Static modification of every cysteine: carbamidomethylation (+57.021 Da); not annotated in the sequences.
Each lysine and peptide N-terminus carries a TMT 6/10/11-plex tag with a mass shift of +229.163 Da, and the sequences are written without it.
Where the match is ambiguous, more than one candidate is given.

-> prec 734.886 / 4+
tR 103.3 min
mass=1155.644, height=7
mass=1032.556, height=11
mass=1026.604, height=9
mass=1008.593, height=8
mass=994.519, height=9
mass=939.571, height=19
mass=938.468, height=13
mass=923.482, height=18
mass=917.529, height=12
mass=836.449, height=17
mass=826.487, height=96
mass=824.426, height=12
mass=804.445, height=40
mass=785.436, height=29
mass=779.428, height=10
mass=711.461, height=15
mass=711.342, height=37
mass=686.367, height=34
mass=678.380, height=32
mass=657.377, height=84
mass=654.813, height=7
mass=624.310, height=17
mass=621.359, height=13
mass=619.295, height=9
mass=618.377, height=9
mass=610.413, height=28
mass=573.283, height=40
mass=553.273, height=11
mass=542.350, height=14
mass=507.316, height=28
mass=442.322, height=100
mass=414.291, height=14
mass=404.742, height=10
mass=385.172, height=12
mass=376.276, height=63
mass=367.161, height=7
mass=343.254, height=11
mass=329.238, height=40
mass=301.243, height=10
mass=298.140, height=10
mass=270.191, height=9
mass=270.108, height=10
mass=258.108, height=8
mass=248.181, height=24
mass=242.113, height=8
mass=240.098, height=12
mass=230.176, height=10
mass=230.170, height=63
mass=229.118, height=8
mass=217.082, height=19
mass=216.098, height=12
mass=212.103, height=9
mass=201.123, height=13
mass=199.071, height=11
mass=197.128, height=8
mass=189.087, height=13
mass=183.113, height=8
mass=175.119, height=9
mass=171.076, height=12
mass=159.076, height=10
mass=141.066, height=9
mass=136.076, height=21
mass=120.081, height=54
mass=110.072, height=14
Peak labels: 376.276 y1 | 507.316 y2 | 621.359 y3 | 678.380 y4 | 779.428 y5 | 836.449 y6 | 923.482 y7 | 994.519 y8 | 329.238 b1 | 442.322 b2 | 610.413 b4 | 711.461 b5 | 826.487 b6 | 939.571 b7 | 1026.604 b8 | 1155.644 b9 | 1008.593 b8-H2O | 301.243 a1 | 216.098 int(ASG) | 385.172 int(PATD) | 230.170 intact tag
Peptide: VIPATDLSEQISTAGTEASGTGNMK - 99%
Molecular formula: C118[13C]8H212N30[15N]2O45S | Bonds covered: 16 of 24 | From protein: Glycogen phosphorylase, liver form (PYGL, P06737) | Position in protein: 657-681 | Taxon: Homo sapiens

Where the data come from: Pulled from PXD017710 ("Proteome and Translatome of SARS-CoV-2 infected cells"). Sampled organism(s): Homo sapiens. Sample details: run type: fraction series; material: cells; fraction: 4. Digestion enzyme: trypsin. Spectra from Q Exactive HF, fragmentation method HCD.